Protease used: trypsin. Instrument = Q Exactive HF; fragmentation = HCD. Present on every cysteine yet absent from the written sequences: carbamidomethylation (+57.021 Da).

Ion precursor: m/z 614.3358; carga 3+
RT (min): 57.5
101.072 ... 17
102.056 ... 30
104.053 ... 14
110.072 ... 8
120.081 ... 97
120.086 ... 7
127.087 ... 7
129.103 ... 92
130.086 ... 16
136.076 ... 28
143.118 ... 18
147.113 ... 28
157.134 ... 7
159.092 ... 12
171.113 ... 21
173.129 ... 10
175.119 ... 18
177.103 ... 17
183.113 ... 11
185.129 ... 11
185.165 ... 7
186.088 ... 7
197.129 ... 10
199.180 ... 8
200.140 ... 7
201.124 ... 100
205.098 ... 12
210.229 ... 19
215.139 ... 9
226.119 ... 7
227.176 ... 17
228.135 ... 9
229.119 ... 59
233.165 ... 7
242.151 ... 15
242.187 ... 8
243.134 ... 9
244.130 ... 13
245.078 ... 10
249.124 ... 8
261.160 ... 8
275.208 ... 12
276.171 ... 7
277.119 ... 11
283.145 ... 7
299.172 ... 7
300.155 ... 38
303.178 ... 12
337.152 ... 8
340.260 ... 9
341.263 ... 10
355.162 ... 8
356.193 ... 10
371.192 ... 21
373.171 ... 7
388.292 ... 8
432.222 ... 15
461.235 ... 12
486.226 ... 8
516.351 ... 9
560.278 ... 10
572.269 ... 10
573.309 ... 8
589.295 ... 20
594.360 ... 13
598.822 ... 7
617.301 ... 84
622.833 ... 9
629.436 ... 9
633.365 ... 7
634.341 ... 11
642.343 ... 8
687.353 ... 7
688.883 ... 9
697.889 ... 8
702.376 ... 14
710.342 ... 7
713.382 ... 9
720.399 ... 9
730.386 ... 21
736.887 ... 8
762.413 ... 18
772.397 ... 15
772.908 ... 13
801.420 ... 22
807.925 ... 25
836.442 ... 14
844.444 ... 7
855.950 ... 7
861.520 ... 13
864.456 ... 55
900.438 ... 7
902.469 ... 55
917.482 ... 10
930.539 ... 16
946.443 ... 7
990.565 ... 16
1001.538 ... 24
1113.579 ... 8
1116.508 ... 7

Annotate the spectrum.
147.11 is y1 | 275.21 is y2 | 388.29 is y3 | 516.35 is y4 | 629.44 is y5 | 861.52 is y7 | 990.57 is y8 | 633.37 is y10²⁺ | 697.89 is y11²⁺ | 762.41 is y12²⁺ | 864.46 is y14²⁺ | 171.11 is b2 | 129.10 is y1-H2O | 130.09 is y1-NH3 | 688.88 is y11-H2O²⁺ | 855.95 is y14-NH3²⁺ | 143.12 is a2 | 101.07 is imm Q | 102.06 is imm E | 104.05 is imm M | 120.08 is imm F

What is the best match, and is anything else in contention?
LGFEEFKETMLQLKK
How sure: near certain, 99%
Likely co-fragmented peptide: DLAAVEDKVTALGQEAGR (3+, m/z 614.99): 175.12 is y1 | 229.12 is b2 | 300.16 is b3 | 303.18 is y3 | 371.19 is b4 | 432.22 is y4 | 560.28 is y5 | 617.30 is y6 | 730.39 is y7 | 801.42 is y8 | 902.47 is y9 | 1001.54 is y10 | 1113.58 is b11